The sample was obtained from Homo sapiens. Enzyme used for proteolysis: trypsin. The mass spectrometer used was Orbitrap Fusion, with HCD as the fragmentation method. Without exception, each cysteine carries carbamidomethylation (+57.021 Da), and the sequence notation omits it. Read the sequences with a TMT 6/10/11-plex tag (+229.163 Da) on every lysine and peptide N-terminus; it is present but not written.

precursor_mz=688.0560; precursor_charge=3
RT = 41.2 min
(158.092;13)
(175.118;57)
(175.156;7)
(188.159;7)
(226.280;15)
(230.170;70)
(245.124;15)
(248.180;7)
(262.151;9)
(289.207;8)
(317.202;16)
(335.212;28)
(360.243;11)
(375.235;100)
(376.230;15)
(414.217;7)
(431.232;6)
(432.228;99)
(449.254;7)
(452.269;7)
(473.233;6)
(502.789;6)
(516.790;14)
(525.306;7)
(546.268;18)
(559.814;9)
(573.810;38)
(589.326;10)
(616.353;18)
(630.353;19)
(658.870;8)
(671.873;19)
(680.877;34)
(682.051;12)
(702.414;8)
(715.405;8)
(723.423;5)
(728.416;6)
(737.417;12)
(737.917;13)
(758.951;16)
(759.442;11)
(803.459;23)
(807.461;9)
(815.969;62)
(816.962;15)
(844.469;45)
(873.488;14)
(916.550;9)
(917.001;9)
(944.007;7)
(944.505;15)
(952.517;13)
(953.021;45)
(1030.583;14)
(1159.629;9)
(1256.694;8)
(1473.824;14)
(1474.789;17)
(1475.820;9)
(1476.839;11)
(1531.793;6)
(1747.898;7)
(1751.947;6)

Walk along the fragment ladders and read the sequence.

From precursor m/z 688.0560 and charge 3+, the neutral mass comes to 2061.146 Da.

Stepping through the y ions from the C-terminus, beginning from water plus a proton (19.018):
y1 175.118: +156.100 = R
y2 262.151: +87.033 = S
y3 375.235: +113.084 = L/I
y5 589.326: +214.091 = a mass that would fit D + V
y6 702.414: +113.088 = L/I
y7 803.459: +101.045 = T
y8 916.550: +113.091 = L/I
y9 1030.583: +114.033 = N
y10 1159.629: +129.046 = E
Final y -> MH+: 902.52 = an open gap

Starting from a proton (1.007), the b series reads from the N-terminus:
b1 317.202: +316.195 = S with the terminal +229.16
b2 432.228: +115.026 = a mass that would fit D
b3 546.268: +114.040 = N
b? 1473.824: +927.556 = an open gap

From b 546.268, y 1159.629 and the neutral mass: 357.26 = K(+229.16)

What the steps support is S<115.026>NKENLTL<214.091>LSR; they leave the rest open. Leu and Ile weigh the same, so both are written L.

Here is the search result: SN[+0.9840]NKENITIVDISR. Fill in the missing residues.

115.026 = N[+0.9840] (calculated 115.027)
214.091 = VD (calculated 214.095)
Calculated mass 2061.147 Da; observed 2061.146 Da.

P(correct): 98%
Assignments: y3 = 375.235; b2 = 432.228; cleaved tag = 230.170; y12++ = 815.969; y1 = 175.118; b11++ = 844.469; b6++ = 573.810; b8++ = 680.877; y7 = 803.459; b7++ = 630.353; b8-H2O++ = 671.873; b3 = 546.268; b1 = 317.202; y11++ = 758.951; y2-NH3 = 245.124; b5++ = 516.790; y13++ = 873.488; y9 = 1030.583; b9 = 1473.824; b9++ M+1 = 737.917; y1-NH3 = 158.092; b9++ = 737.417; prec-H2O+++ = 682.051; y5 = 589.326; y8 = 916.550; y10 = 1159.629; y12-NH3++ = 807.461; y2 = 262.151; y6 = 702.414; a1 = 289.207; b4++ = 452.269; b2-H2O = 414.217; y4-NH3 = 473.233; b9-H2O++ = 728.416